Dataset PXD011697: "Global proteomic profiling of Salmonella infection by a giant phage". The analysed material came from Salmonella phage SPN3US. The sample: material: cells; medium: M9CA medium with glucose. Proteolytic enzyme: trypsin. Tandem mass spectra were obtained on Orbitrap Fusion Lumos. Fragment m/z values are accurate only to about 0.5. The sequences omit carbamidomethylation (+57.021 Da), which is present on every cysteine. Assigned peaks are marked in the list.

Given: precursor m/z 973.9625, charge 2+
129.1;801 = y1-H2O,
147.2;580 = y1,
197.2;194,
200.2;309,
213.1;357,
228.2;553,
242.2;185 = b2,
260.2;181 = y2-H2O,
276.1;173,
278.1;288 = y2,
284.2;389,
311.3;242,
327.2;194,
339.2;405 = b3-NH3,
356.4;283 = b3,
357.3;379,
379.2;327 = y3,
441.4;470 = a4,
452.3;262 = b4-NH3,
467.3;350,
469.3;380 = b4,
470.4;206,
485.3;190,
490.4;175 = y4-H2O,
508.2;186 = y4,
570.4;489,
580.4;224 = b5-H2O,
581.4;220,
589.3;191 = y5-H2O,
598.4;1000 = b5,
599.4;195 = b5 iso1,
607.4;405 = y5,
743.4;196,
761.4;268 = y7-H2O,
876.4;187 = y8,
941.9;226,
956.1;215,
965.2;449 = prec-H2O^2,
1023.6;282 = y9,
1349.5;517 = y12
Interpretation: KLNIEPNDFN(-nh3)GDVETMK 60%; or KLNIEPN(-nh3)DFNGDVETMK 10%
The peaks do not settle the modification site.
Measured neutral mass: 1945.910 Da